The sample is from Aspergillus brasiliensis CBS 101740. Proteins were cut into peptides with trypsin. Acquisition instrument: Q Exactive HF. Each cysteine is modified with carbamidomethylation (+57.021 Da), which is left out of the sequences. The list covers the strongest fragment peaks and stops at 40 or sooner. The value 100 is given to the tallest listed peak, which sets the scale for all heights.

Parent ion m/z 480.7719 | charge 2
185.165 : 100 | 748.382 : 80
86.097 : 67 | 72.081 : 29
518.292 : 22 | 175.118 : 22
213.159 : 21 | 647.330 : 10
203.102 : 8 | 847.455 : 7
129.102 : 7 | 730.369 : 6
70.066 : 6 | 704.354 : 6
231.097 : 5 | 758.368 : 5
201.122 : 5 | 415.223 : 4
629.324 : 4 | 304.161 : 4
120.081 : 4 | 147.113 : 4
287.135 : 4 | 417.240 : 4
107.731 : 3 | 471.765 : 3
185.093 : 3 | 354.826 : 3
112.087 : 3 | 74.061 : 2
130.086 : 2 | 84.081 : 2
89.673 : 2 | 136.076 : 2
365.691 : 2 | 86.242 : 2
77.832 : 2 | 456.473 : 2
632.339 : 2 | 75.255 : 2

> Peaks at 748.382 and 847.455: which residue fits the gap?
The difference is 99.073, which corresponds to valine (V), residue mass 99.068.

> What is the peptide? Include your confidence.
LVTETIER 0.99

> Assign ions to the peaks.
72.081 [V immonium], 74.061 [T immonium], 86.097 [L/I immonium], 112.087 [R-NH3 immonium], 175.118 [y1], 185.165 [a2], 201.122 [int(VT)], 203.102 [int(TE-CO)], 213.159 [b2], 231.097 [int(TE)], 287.135 [y2-NH3], 304.161 [y2], 365.691 [y6-H2O 2+], 415.223 [y7-H2O 2+], 471.765 [precursor-H2O 2+], 518.292 [y4], 629.324 [y5-H2O], 647.330 [y5], 730.369 [y6-H2O], 748.382 [y6], 847.455 [y7]